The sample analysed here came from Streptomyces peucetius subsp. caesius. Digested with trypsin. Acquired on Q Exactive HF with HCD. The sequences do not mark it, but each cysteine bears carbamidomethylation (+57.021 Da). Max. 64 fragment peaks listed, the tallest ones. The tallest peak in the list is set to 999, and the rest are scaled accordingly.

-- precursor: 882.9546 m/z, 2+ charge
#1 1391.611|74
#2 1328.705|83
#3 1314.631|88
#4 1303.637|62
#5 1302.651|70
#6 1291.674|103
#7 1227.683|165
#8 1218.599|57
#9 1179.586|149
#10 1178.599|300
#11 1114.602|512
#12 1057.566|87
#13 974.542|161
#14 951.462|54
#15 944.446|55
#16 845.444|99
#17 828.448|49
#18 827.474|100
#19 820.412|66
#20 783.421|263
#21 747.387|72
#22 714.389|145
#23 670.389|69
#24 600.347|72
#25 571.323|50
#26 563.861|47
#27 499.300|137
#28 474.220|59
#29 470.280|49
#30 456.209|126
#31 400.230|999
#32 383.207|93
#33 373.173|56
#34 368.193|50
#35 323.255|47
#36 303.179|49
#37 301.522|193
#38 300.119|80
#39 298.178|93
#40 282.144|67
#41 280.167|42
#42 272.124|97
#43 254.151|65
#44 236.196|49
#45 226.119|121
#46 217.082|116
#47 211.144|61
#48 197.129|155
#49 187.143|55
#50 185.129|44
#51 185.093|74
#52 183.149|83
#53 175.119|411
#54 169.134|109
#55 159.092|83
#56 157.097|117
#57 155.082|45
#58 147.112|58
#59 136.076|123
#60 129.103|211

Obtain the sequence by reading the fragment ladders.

Since the precursor at m/z 882.9546 has charge 2+, its neutral mass is 1763.895 Da.

y series from the C-terminal end, starting value H2O + H+ (19.018):
y1 175.119: +156.101 = R
y2 303.179: +128.060 = Q
y3 400.230: +97.051 = P
y4 499.300: +99.070 = V
y5 600.347: +101.047 = T
y6 714.389: +114.042 = N
y7 827.474: +113.085 = L/I
y8 974.542: +147.068 = F
y10 1178.599: +204.057 = a gap, perhaps G + M(+15.99)
y11 1291.674: +113.075 = L/I
Gap between the last y ion and the whole peptide (MH+): 473.23 = a gap (residues unknown)

For the b series, read from the N-terminus and start from a proton (1.007):
b(n) 157.097: +156.090 = a gap, perhaps R, or G + V
b(n) 272.124: +115.027 = D
b(n) 373.173: +101.049 = T
b(n) 474.220: +101.047 = T

That gives <156.090>DTTL<204.057>FLNTVPQR; these steps do not settle the rest. L is written for L/I.

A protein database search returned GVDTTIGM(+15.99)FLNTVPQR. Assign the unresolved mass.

GV accounts for the 156.090 gap (calc. 156.090).
GM(+15.99) accounts for the 204.057 gap (calc. 204.057).
Calculated mass 1763.888 Da; observed 1763.895 Da.

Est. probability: 99%
Marked peaks: y1 +R at 175.119 | y2 +Q at 303.179 | y3 +P at 400.230 | y4 +V at 499.300 | y5 +T at 600.347 | y6 +N at 714.389 | y7 +L at 827.474 | y8 +F at 974.542 | y10 +GM(+15.99) at 1178.599 | y11 +I at 1291.674 | y13^2 +TT at 747.387 | b2 +GV at 157.097 | b3 +D at 272.124 | b4 +T at 373.173 | b5 +T at 474.220 | y3-NH3 at 383.207 | y10-CH4SO at 1114.602 | y11-CH4SO at 1227.683 | y15-H2O^2 at 845.444 | b5-H2O at 456.209 | a2 at 129.103 | internal VP-CO at 169.134 | internal VP at 197.129 | internal DT at 217.082 | internal PQ at 226.119 | internal TVP-H2O at 280.167 | internal TVP at 298.178